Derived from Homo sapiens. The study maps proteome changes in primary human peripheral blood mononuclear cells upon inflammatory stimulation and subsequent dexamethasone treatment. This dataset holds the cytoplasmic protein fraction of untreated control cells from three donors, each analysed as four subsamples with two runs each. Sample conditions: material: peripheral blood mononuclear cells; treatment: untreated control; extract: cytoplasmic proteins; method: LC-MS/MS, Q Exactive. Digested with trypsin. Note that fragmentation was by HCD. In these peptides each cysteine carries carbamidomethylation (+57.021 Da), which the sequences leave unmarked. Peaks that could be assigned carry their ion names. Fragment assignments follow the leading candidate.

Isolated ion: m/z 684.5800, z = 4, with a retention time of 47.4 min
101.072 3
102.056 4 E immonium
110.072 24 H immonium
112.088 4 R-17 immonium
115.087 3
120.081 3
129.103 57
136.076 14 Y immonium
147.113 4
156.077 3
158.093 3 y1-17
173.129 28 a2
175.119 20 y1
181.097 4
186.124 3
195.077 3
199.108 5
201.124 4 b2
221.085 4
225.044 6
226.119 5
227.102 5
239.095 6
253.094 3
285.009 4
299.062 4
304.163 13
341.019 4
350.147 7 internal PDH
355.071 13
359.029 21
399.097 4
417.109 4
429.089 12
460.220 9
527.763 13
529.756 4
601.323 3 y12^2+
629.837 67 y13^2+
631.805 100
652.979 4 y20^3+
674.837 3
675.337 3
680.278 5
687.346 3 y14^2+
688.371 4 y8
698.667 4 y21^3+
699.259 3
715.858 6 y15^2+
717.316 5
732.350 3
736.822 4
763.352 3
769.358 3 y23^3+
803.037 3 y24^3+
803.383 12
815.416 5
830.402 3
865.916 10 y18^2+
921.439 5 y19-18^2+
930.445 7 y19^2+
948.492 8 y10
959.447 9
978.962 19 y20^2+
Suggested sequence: SLKTPDHPEGNEGN[+0.9840]GPRPYGGGAASLR
ID confidence: 90%
Next best: nothing close
Mods: deamidation on N14 | Calculated monoisotopic mass: 2734.3059 Da | Explained intensity: 40% | Source protein: Pyrin (MEFV, O15553) | Residues the ladder does not order: S1-L2, P5-D6, G10-E12, P16-R17, P18-Y19, G20-L26